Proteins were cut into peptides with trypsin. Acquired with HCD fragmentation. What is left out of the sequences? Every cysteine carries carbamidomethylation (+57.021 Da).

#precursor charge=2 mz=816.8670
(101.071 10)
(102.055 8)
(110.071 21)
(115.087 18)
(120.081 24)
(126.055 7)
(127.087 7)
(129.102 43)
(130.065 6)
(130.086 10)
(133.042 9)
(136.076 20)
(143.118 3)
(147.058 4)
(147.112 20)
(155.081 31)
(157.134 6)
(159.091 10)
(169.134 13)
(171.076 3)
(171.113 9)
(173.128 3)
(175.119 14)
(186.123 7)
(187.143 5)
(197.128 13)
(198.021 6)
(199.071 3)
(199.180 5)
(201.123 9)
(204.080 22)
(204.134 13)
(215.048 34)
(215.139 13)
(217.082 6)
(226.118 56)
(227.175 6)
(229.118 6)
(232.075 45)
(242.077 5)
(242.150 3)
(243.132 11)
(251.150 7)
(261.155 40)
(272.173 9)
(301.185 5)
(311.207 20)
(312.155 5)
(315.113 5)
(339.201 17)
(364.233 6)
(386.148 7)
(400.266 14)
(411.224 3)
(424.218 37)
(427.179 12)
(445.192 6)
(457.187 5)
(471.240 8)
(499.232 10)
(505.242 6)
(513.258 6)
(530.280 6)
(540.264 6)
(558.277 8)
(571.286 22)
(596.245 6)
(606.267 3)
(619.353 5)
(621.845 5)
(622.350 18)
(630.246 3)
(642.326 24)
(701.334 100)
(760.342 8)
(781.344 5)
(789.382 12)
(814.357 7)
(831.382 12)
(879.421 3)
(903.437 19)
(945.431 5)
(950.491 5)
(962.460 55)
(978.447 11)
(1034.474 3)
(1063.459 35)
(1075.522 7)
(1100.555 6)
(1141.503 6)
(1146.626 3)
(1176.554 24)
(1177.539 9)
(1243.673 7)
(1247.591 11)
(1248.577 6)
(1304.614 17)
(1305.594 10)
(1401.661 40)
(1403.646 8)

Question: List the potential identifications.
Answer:
- ACPGALCNFAFYGGK: 99%

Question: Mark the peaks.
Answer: {"imm F": 120.081, "internal-PG-CO": 127.087, "y1-H2O": 129.102, "y1-NH3": 130.086, "imm C(cam)": 133.042, "imm Y": 136.076, "y1": 147.112, "internal-PG": 155.081, "y2-H2O": 186.123, "a2": 204.080, "y2": 204.134, "internal-PGA": 226.118, "b2": 232.075, "internal-GAL": 242.150, "y3": 261.155, "internal-CPG": 315.113, "internal-PGAL": 339.201, "b4": 386.148, "y4": 424.218, "b5": 457.187, "internal-PGALC": 499.232, "y5": 571.286, "y6": 642.326, "y13++": 701.334, "y14++": 781.344, "y8": 903.437, "y9": 1063.459, "y10": 1176.554, "y11": 1247.591, "y12": 1304.614, "y13": 1401.661}

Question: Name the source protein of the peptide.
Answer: Choline transporter-like protein 5 (SLC44A5, Q8NCS7), residues 432 to 446.

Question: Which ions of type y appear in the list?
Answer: y1, y2, y3, y4, y5, y6, y8, y9, y10, y11, y12, y13 and y14.

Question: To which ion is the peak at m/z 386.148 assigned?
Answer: m/z 386.148 = b4; the first 4 residues (ACPG), charge 1+.